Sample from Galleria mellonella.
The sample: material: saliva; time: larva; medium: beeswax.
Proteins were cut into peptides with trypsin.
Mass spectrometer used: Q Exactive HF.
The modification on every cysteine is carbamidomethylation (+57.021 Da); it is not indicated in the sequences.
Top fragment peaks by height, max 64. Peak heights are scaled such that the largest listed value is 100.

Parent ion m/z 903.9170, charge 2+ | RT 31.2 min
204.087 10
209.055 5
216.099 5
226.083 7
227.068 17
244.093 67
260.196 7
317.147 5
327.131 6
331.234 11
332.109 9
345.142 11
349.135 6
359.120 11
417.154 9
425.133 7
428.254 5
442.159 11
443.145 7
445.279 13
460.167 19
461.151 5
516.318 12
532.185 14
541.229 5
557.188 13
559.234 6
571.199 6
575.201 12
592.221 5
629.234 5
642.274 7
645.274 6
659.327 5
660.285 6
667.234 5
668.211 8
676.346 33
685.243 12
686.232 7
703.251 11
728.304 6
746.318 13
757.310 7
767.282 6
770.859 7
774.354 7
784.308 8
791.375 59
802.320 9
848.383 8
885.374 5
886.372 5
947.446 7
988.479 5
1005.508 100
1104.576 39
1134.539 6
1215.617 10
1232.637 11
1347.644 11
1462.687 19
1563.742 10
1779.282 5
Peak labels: 260.196: y2 +IK; 331.234: y3 +A; 445.279: y4 +N; 516.318: y5 +A; 676.346: y6 +C; 791.375: y7 +D; 1005.508: y9 +TI; 1104.576: y10 +V; 1232.637: y11 +Q; 1347.644: y12 +D; 1462.687: y13 +D; 1563.742: y14 +T; 244.093: b2 +DQ; 345.142: b3 +T; 460.167: b4 +D; 575.201: b5 +D; 703.251: b6 +Q; 802.320: b7 +V; 428.254: y4-NH3; 659.327: y6-NH3; 774.354: y7-NH3; 988.479: y9-NH3; 1215.617: y11-NH3; 226.083: b2-H2O; 227.068: b2-NH3; 327.131: b3-H2O; 442.159: b4-H2O; 443.145: b4-NH3; 557.188: b5-H2O; 685.243: b6-H2O; 686.232: b6-NH3; 784.308: b7-H2O; 216.099: a2; 317.147: a3; 332.109: int(TDD); 359.120: int(DDQ); 417.154: int(CANA)
Top candidate: DQTDDQVTIDCANAIK
Assignment confidence: confident
Calculated mass: 1805.8102 Da; Error: +5.1 ppm; Explained intensity: 77%; Bond coverage: 12 of 15; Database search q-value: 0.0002; Order not shown by the fragments: D1-Q2, T8-I9, I15-K16